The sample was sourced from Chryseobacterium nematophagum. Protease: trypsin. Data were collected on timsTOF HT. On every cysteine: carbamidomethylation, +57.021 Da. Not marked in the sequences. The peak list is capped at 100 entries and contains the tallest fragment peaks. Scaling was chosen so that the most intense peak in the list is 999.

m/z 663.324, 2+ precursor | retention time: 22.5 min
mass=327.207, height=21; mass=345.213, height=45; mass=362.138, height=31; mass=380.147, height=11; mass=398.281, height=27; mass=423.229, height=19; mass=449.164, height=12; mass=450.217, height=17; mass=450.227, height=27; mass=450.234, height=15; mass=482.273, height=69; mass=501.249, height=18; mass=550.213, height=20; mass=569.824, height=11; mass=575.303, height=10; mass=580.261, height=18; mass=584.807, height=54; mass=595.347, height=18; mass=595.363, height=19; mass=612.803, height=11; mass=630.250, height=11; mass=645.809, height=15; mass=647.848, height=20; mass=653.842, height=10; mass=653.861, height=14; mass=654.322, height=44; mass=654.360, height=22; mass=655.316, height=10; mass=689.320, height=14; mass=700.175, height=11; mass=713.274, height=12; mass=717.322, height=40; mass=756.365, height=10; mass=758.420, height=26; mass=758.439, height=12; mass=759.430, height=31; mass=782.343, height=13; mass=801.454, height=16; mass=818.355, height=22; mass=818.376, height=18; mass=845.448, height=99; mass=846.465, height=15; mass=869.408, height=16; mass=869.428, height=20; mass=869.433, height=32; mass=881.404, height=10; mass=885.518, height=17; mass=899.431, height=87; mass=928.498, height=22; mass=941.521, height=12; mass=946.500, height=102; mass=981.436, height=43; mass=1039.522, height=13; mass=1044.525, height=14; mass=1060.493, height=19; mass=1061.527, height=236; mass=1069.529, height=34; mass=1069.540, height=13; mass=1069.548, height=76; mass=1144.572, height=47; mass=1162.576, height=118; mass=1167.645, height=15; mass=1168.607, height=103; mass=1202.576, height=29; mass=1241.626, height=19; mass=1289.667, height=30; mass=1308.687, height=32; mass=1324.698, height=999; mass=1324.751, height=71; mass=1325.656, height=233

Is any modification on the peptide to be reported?
No modifications to list.

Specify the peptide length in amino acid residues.
11 residues.

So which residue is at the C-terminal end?
Lysine, symbol K.

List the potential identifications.
YTDTSYIHPTK
Certainty: almost certain, 99%

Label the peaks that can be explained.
{"y9": 1061.53, "y10": 1162.58, "y8": 946.50, "y7": 845.45, "y4": 482.27, "y10-H2O": 1144.57, "y3": 345.21, "precursor-H2O++": 654.32, "b8": 981.44, "b3-H2O": 362.14, "y6": 758.42, "y8-H2O": 928.50, "y3-H2O": 327.21, "b5-H2O": 550.21, "y7++": 423.23, "y5": 595.36, "int. SYIH": 501.25, "b6-H2O": 713.27, "b3": 380.15}

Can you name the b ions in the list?
b3 and b8.